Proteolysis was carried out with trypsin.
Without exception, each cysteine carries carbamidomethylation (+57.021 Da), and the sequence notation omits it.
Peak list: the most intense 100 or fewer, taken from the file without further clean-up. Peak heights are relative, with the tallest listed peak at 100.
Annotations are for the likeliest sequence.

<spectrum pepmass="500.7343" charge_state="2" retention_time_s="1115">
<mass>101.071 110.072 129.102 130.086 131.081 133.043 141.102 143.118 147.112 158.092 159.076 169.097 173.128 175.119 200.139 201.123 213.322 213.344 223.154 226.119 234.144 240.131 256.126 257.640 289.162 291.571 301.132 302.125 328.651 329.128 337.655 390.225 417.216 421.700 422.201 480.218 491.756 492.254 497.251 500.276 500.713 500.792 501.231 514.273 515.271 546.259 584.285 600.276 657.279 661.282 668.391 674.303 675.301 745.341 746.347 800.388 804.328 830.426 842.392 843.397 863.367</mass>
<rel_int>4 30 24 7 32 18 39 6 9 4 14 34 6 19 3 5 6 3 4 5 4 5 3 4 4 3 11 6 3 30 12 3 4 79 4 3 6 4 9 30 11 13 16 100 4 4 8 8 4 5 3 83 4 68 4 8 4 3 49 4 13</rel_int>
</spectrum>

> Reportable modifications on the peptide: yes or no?
No.

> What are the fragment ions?
175.119: y1 +R
289.162: y2 +N
417.216: y3 +Q
514.273: y4 +P
257.640: y4 2+
674.303: y5 +C
337.655: y5 2+
745.341: y6 +A
842.392: y7 +P
421.700: y7 2+
159.076: b2 +SA
256.126: b3 +P
158.092: y1-NH3
497.251: y4-NH3
657.279: y5-NH3
131.081: a2
141.102: internal AP-CO
169.097: internal AP
226.119: internal PQ
329.128: internal PAC
101.071: immonium Q
133.043: immonium C(cam)
422.201: y7 2+ isotope
675.301: y5 isotope
746.347: y6 isotope
843.397: y7 isotope

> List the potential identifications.
SAPACPQNR - very high

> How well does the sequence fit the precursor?
Calculation gives m/z 500.7351, hence an error of -1.6 ppm.

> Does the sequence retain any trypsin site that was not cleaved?
None were missed.

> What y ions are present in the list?
y1, y2, y3, y4, y5, y6 and y7.